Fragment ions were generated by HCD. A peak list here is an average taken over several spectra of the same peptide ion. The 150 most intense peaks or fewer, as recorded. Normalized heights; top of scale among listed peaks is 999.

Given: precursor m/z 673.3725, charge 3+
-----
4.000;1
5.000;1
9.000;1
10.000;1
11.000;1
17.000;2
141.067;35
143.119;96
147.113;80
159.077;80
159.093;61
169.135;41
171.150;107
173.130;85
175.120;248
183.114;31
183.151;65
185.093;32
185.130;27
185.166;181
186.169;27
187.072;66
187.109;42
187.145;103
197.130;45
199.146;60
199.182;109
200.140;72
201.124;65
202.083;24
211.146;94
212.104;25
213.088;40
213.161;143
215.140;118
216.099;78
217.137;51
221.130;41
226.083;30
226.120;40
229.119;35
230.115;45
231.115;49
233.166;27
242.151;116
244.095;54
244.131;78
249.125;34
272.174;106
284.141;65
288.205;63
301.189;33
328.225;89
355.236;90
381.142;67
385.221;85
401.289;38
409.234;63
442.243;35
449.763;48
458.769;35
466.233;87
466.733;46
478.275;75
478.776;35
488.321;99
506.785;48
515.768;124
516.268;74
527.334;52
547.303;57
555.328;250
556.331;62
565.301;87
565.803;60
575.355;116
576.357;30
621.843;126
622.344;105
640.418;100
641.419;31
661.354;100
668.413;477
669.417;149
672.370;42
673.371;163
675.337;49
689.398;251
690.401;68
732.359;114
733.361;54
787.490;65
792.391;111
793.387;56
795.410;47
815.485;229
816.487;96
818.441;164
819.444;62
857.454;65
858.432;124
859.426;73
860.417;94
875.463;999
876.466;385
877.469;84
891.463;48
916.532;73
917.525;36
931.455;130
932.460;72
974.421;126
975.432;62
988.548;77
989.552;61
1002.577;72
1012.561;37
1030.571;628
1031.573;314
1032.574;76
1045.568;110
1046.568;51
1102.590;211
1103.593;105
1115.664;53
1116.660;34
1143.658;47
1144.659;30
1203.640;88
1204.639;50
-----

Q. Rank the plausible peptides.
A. RLDGIIFTGGIGENSSLIR
ID confidence: 99%
Lower-ranked matches: none

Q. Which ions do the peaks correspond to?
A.
875.46 → y8
1030.57 → b10
668.41 → b6
876.47 → y8 M+1
1031.57 → b10 M+1
689.40 → y6
555.33 → b5
175.12 → y1
815.49 → b7
1102.59 → y11
818.44 → y7
673.37 → prec^3+
669.42 → b6 M+1
858.43 → y8-17
575.36 → y5
1045.57 → y10
1103.59 → y11 M+1
640.42 → a6
488.32 → y4
816.49 → b7 M+1
1203.64 → y12
385.22 → b3
173.13 → SL-28 internal
877.47 → y8 M+2
159.08 → TG internal
216.10 → TGG internal
988.55 → y9
1032.57 → b10 M+2
478.28 → b9-18^2+
916.53 → b8
859.43 → y8-17 M+1
1002.58 → a10
690.40 → y6 M+1
187.07 → GE internal
857.45 → y8-18
787.49 → a7
201.12 → SL internal
288.21 → y2
819.44 → y7 M+1
556.33 → b5 M+1
989.55 → y9 M+1
244.10 → EN internal
1115.66 → a11
527.33 → a5
1046.57 → y10 M+1
1204.64 → y12 M+1
231.12 → FT-18 internal
449.76 → b8-18^2+
506.79 → b10-18^2+
1143.66 → b11
221.13 → FT-28 internal
401.29 → y3
1012.56 → b10-18
917.53 → b8 M+1
141.07 → TG-18 internal
229.12 → LD internal
478.78 → b9-18^2+ M+1
458.77 → b8^2+
442.24 → b4
1116.66 → a11 M+1
249.13 → FT internal
183.11 → SL-18 internal
641.42 → a6 M+1
1144.66 → b11 M+1
576.36 → y5 M+1
226.08 → EN-18 internal
202.08 → NS internal

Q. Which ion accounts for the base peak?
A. mz=875.463; ion=y8; description=the last 8 residues (GENSSLIR), charge 1+